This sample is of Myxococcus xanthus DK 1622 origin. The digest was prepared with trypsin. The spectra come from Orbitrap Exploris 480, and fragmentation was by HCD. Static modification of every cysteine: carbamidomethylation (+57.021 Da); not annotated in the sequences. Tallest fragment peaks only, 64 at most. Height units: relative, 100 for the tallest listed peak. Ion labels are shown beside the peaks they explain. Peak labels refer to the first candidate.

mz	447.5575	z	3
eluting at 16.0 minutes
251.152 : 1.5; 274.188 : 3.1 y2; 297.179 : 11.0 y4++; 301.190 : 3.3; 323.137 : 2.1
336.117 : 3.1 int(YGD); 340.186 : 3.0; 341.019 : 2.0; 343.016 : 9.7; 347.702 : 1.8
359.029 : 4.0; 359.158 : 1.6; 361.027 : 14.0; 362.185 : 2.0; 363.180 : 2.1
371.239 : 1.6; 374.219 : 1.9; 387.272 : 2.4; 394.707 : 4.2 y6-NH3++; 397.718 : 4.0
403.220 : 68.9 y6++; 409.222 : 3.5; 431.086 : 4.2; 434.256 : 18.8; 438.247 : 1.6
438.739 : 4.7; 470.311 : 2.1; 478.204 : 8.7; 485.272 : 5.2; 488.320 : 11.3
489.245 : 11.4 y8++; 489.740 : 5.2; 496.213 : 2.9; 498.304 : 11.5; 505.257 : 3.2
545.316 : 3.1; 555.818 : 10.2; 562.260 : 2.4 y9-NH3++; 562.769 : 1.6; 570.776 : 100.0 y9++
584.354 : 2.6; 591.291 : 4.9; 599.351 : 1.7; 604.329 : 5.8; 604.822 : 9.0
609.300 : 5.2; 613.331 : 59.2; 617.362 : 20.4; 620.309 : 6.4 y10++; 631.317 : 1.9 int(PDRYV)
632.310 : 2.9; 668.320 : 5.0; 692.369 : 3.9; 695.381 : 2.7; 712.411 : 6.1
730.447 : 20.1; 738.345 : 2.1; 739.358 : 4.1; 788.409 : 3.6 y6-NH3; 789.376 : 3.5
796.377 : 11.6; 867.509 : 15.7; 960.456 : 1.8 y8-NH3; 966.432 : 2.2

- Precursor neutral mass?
  With 1.00728 as the proton mass, (m/z − 1.00728) × 3 = 1339.651 Da.

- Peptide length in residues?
  The peptide has 11 residues.

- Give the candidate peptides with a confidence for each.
  - TVYGDPDRYVR | 99%

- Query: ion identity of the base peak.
  The ion observed at m/z 570.776 is y9++. It represents the last 9 residues (YGDPDRYVR), charge 2+.

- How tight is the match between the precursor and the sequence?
  Theory gives m/z 447.5580; the error is then -1.0 ppm.